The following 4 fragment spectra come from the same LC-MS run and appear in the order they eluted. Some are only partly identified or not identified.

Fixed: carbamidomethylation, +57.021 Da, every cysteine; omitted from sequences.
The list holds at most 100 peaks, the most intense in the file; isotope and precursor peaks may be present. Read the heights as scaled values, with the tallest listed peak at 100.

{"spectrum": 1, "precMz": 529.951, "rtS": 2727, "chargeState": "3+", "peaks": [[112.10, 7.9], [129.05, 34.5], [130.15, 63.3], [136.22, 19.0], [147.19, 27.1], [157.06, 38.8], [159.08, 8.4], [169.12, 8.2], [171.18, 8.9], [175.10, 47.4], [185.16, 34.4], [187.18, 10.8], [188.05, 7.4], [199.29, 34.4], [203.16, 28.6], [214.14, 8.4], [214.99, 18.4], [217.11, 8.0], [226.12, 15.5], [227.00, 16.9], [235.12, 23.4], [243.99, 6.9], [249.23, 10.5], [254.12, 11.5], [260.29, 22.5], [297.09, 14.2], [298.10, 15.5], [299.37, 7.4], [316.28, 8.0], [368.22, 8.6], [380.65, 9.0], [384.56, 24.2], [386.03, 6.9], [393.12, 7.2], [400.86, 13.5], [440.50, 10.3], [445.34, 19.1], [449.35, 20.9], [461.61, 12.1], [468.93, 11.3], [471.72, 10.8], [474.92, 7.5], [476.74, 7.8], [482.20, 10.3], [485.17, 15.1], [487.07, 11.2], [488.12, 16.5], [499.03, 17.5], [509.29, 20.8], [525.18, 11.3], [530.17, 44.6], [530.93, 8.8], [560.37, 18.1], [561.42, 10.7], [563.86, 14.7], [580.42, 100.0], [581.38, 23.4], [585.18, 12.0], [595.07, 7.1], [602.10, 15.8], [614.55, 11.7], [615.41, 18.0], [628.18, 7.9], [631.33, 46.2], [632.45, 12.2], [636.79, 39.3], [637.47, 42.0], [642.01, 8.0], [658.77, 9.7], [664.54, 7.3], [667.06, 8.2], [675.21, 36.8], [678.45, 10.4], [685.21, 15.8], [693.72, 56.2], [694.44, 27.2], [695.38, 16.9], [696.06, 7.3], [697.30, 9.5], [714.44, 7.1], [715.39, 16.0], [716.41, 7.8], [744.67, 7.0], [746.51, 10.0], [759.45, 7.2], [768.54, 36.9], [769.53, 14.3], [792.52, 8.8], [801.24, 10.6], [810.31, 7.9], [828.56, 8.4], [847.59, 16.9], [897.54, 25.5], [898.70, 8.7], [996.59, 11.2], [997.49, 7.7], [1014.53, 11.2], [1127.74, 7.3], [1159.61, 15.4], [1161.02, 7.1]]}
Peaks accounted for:
| m/z | ion |
|---|---|
| 147.19 | y1 |
| 260.29 | y2 |
| 445.34 | y4 |
| 560.37 | y5 |
| 631.33 | y6 |
| 768.54 | y7 |
| 897.54 | y8 |
| 449.35 | y8 2+ |
| 996.59 | y9 |
| 499.03 | y9 2+ |
| 1159.61 | y10 |
| 580.42 | y10 2+ |
| 636.79 | y11 2+ |
| 693.72 | y12 2+ |
| 203.16 | b2 |
| 316.28 | b3 |
| 130.15 | y1-NH3 |
| 185.16 | b2-H2O |
| 175.10 | a2 |
| 136.22 | imm(Y) |
| 632.45 | y6 13C |
| 769.53 | y7 13C |
| 898.70 | y8 13C |
| 997.49 | y9 13C |
Suggested sequence: TTLLYVEHAN(deam)GQIK 0.98
Modifications: deamidation on N10
Order not shown by the fragments: G11-Q12

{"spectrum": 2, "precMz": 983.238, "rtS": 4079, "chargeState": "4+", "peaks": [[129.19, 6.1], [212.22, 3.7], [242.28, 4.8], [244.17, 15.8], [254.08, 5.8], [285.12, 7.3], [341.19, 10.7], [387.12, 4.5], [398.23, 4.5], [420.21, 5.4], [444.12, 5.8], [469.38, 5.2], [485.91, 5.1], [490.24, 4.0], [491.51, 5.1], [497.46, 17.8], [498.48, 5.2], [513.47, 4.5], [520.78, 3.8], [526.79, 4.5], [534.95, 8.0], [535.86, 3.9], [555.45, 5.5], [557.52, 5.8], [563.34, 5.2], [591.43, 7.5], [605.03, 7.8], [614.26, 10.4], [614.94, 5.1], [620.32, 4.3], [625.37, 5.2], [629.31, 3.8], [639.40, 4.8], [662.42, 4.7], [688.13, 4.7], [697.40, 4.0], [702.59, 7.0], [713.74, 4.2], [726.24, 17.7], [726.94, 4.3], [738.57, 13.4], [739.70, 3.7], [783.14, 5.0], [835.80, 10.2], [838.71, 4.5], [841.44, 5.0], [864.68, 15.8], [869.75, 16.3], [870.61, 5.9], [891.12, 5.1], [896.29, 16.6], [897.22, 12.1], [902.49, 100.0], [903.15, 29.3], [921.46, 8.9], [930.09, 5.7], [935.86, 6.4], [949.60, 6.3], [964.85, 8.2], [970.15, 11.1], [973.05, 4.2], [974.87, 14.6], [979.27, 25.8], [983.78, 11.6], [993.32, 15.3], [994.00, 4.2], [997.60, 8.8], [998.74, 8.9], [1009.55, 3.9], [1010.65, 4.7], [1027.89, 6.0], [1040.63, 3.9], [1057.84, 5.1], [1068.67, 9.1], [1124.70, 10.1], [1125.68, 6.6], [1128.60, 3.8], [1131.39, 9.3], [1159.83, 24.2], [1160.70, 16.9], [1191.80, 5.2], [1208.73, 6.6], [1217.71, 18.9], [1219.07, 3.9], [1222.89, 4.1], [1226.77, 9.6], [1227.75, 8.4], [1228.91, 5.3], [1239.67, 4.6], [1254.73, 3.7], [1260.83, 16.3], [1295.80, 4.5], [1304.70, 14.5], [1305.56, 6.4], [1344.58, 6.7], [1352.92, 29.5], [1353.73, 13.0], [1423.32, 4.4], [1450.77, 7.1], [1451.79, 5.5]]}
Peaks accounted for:
| m/z | ion |
|---|---|
| 244.17 | y2 |
| 1124.70 | y11 |
| 1239.67 | y12 |
| 1131.39 | y21 2+ |
| 1260.83 | y24 2+ |
| 1352.92 | y26 2+ |
| 902.49 | y26 3+ |
| 242.28 | b2 |
| 341.19 | b3 |
| 398.23 | b4 |
| 497.46 | b5 |
| 625.37 | b6 |
| 738.57 | b7 |
| 869.75 | b8 |
| 997.60 | b9 |
| 1068.67 | b10 |
| 1226.77 | b12 |
| 614.26 | b12 2+ |
| 129.19 | y1-H2O |
| 513.47 | y5-H2O |
| 921.46 | y9-H2O or y17 2+ |
| 498.48 | b5 13C |
| 739.70 | b7 13C |
| 870.61 | b8 13C |
| 1227.75 | b12 13C |
Suggested sequence: KLVGVQIMQAGTPSSNGFEGSLYNPN(deam)DGKTYSGSVTPK 0.40; alternatively KLVGVQIMQAGTPSSNGFEGSLYN(deam)PNDGKTYSGSVTPK 0.30; alternatively KLVGVQIMQAGTPSSN(deam)GFEGSLYNPNDGKTYSGSVTPK 0.10; alternatively something unlisted 0.20
These differ only in where the modification sits.

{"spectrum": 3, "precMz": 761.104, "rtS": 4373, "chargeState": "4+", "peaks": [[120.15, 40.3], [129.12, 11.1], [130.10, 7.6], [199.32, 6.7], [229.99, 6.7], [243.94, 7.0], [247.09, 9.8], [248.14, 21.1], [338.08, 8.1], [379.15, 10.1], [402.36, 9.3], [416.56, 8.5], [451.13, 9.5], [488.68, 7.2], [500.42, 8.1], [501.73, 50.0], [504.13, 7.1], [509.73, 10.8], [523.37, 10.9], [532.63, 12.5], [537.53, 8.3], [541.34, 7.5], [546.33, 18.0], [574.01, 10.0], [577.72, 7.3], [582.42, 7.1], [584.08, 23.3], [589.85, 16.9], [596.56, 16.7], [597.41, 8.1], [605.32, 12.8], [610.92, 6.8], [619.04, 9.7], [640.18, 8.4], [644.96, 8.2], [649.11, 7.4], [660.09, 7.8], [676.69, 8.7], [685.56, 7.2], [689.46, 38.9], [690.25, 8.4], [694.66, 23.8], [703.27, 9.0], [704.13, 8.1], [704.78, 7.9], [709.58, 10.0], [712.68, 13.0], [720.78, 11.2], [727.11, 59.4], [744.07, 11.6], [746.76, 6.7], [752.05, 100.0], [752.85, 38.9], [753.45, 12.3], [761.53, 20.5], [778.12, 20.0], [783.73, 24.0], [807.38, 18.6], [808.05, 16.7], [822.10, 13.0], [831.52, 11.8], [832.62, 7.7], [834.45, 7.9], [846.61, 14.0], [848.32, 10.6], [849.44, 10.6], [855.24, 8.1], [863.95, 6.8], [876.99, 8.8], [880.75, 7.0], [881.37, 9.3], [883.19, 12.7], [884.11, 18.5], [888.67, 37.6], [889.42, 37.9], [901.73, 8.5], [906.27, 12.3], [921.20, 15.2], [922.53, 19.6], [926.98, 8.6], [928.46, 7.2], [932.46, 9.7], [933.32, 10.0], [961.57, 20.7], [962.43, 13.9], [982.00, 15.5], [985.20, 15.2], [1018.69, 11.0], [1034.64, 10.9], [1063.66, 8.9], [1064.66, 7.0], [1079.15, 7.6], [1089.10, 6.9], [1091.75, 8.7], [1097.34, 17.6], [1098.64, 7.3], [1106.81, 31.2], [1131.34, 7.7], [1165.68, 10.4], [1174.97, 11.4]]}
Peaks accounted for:
| m/z | ion |
|---|---|
| 660.09 | y10 2+ |
| 752.05 | y12 2+ |
| 501.73 | y12 3+ |
| 888.67 | y22 3+ |
| 248.14 | b2 |
| 1063.66 | b9-H2O |
| 416.56 | b7 2+ or y6 2+ |
| 694.66 | y5 or b6 |
| 783.73 | y19 3+ or b20 3+ |
| 831.52 | b7 or y6 |
| 1097.34 | b19-H2O 2+ or y18-H2O 2+ |
| 1174.97 | y19 2+ or b20 2+ |
| 120.15 | imm(F) |
| 1064.66 | b9-H2O 13C |
Suggested sequence: (carb)-GFMTTIHSYTNDQPSLDQMHKDLYR 0.75; alternatively something unlisted 0.25

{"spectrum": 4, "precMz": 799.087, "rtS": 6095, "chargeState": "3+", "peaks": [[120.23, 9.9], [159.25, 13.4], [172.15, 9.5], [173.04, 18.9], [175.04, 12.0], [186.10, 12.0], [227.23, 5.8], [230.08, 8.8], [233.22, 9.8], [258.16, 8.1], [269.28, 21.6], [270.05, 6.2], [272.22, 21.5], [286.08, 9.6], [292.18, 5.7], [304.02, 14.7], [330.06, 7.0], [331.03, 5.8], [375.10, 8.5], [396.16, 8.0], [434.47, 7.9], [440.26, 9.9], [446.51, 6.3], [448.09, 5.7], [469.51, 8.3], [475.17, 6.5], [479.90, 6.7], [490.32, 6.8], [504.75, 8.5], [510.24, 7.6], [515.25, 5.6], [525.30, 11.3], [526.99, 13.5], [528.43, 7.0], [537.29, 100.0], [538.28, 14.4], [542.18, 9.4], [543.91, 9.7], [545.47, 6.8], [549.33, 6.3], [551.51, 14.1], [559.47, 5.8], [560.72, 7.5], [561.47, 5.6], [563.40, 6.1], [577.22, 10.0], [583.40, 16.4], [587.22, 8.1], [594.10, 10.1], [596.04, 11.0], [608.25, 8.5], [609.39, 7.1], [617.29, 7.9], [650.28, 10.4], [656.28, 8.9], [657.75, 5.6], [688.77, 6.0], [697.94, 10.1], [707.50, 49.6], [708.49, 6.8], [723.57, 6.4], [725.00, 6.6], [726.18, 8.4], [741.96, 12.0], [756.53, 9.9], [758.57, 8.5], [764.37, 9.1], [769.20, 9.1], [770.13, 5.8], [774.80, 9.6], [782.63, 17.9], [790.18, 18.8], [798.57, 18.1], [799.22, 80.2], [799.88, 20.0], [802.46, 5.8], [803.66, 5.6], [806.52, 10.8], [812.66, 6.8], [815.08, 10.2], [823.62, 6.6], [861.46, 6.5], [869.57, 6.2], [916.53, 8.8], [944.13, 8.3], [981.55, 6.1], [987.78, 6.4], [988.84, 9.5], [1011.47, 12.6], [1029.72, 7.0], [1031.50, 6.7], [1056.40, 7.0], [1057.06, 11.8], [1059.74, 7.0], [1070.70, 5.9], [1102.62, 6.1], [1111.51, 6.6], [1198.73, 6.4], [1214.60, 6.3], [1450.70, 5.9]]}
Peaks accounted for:
| m/z | ion |
|---|---|
| 175.04 | y1 |
| 272.22 | y2 |
| 172.15 | y3 2+ |
| 440.26 | y4 |
| 537.29 | y5 |
| 269.28 | y5 2+ |
| 650.28 | y6 |
| 707.50 | y7 |
| 806.52 | y8 |
| 741.96 | y21 3+ |
| 173.04 | b1 |
| 304.02 | b2 |
| 375.10 | b3 |
| 916.53 | b8 |
| 515.25 | b9 2+ |
| 543.91 | b10 2+ |
| 1214.60 | b11 |
| 608.25 | b11 2+ |
| 286.08 | b2-H2O |
| 1011.47 | b9-H2O or y19 2+ |
| 120.23 | imm(F) |
| 538.28 | y5 13C |
| 708.49 | y7 13C |
Suggested sequence: (carb)-EMAADNKLLGQFDLVGIPPAPR 0.90
Modifications: carbamylation on the N-terminus
Order not shown by the fragments: A4-L8, F12-L14

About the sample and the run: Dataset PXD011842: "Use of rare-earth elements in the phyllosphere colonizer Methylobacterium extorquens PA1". The biological source of the sample is Methylorubrum extorquens PA1. Cells lysed in 8 M urea by sonication, reduced with TCEP, alkylated with iodoacetamide, trypsin-digested, C18-desalted; nanoLC on a 50 cm EASY-Spray C18 column, Orbitrap Fusion DDA top-speed with HCD and ion-trap MS2. Sample conditions: strain: PA1; material: bacterial cells. The digest was prepared with trypsin. MS/MS on Orbitrap Fusion, fragmentation by HCD. Expect fragment mass errors of up to 0.5 m/z.